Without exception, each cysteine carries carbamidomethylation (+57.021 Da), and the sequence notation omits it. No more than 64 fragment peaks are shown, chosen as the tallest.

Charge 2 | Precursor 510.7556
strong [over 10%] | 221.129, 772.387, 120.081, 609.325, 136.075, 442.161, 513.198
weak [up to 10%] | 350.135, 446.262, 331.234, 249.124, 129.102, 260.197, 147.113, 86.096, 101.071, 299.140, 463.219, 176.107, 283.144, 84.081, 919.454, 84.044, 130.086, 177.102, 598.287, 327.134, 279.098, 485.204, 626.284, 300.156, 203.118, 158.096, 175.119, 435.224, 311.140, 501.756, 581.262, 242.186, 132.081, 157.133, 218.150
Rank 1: TFYYDALK
Match probability: 0.99
Elemental formula: C50H69N9O14 | Theoretical neutral mass: 1019.4964 Da | Matched intensity: 90% | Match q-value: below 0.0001 | Residues the ladder does not order: none
Peak assignments:
- 221.129: a2
- 772.387: y6
- 120.081: F immonium
- 609.325: y5
- 136.075: Y immonium
- 442.161: internal-YYD
- 513.198: internal-YYDA
- 350.135: internal-YDA
- 446.262: y4
- 331.234: y3
- 249.124: b2
- 129.102: y1-H2O
- 260.197: y2
- 147.113: y1
- 86.096: L/I immonium
- 299.140: internal-YY-CO
- 463.219: internal-YDAL
- 283.144: internal-FY-CO
- 84.081: K-NH3 immonium
- 919.454: y7
- 130.086: y1-NH3
- 327.134: internal-YY
- 279.098: internal-YD
- 300.156: internal-DAL
- 311.140: internal-FY
- 501.756: prec-H2O++
- 242.186: y2-H2O

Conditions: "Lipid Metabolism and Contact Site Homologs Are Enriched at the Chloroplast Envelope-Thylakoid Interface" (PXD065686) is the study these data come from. Sample species: Lathyrus oleraceus. Conditions of this sample: material: chloroplast membrane fraction; extract: sucrose gradient membrane fraction, in-gel tryptic digest. Enzyme: trypsin. The instrument was Orbitrap Eclipse.